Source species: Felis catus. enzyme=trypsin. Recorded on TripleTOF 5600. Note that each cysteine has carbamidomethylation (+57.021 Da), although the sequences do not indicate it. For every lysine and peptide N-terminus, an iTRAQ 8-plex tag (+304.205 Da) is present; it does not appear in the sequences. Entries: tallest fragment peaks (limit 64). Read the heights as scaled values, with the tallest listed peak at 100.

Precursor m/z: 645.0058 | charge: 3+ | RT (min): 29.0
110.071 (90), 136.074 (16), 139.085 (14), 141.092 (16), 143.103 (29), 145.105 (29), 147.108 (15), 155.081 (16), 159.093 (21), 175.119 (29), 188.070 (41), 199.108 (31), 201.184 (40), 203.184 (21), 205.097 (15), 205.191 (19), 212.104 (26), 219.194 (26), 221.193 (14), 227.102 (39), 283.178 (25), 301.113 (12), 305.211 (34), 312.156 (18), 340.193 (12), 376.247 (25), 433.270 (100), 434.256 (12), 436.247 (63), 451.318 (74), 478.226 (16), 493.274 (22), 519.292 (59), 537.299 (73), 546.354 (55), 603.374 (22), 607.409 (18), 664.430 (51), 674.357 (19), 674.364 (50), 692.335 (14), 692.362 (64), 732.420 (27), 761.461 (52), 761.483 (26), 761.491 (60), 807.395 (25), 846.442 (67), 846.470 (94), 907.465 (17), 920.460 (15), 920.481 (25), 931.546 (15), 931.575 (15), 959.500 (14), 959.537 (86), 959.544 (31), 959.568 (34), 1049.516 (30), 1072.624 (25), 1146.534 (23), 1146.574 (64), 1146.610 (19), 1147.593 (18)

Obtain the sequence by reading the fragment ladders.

A precursor at m/z 645.0058 with charge 3+ means a neutral mass of 1931.996 Da.

Starting from water plus a proton (19.018), the y series reads from the C-terminus:
y1 175.119: +156.101 = R
y(n) 478.226: +303.107 = a stretch that the mass alone does not identify
y(n) 692.362: +214.136 = possibly L/I + T
y(n) 807.395: +115.033 = D
y(n) 920.460: +113.065 = L/I
y(n) 1049.516: +129.056 = E
y(n) 1146.574: +97.058 = P
MH+ minus the last y ion: 786.43 = a stretch that the mass alone does not identify

b ions, from the N-terminus, starting at a proton (1.007):
b1 436.247: +435.240 = M with the terminal +304.21
b2 537.299: +101.052 = T
b3 674.357: +137.058 = H

Between the cleavages of b 674.357 and y 1146.574, by the precursor mass: 113.08 = L/I

The steps fix MTHLPELD[gap 214.136][gap 303.107]R, where a mass stands for residues that they leave open. Any L could be I.

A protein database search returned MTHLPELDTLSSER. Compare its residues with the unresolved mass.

TL weighs 214.132, for the gap of 214.136.
SSE weighs 303.107, for the gap of 303.107.
Its calculated mass is 1931.993 Da, and the precursor gives 1931.996.

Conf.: 99%
Fragment annotation:
- 110.071: imm H
- 175.119: y1
- 305.211: whole tag
- 436.247: b1
- 478.226: y4
- 519.292: b2-H2O
- 537.299: b2
- 674.357: b3
- 692.362: y6
- 807.395: y7
- 920.460: y8
- 1049.516: y9
- 1146.574: y10